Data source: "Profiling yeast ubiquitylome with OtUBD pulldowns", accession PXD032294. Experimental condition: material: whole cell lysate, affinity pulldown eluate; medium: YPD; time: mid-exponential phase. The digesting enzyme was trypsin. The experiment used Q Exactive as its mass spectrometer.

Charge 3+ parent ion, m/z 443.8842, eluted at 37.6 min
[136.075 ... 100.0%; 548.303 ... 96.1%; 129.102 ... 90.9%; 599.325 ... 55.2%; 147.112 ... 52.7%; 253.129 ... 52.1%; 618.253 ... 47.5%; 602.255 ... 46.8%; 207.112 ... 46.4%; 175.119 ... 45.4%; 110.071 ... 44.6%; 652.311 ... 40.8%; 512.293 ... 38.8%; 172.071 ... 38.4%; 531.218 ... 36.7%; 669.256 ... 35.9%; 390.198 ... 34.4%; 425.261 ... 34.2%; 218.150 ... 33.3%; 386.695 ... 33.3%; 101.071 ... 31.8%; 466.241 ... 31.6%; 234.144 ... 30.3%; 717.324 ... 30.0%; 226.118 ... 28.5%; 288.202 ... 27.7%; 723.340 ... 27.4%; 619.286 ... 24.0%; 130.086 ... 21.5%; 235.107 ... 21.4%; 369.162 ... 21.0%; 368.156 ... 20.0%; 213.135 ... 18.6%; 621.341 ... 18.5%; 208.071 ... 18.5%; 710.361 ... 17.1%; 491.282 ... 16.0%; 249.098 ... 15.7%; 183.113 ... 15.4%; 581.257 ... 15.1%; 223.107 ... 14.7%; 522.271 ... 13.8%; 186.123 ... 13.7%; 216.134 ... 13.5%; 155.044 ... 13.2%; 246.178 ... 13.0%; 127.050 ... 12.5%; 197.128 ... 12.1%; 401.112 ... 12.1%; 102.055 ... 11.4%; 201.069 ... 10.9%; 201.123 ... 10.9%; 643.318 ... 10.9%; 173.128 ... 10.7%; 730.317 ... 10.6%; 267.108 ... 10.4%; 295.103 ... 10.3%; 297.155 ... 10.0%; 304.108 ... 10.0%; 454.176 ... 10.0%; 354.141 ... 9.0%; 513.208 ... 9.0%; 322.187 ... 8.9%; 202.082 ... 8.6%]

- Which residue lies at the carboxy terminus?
  Lysine (K).

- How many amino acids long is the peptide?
  Its length is 13 residues.

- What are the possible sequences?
  SEHSNNLGGSLSK (almost certain)

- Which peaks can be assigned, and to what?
  147.11 y1, 234.14 y2, 491.28 y5, 548.30 y6, 354.14 b3, 669.26 b6, 129.10 y1-H2O, 130.09 y1-NH3, 216.13 y2-H2O, 102.06 immonium E, 110.07 immonium H

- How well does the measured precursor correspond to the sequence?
  From the calculated m/z, 443.8846, an error of -1.0 ppm follows.

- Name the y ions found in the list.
  y1, y2, y5 and y6.

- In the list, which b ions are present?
  b3 and b6.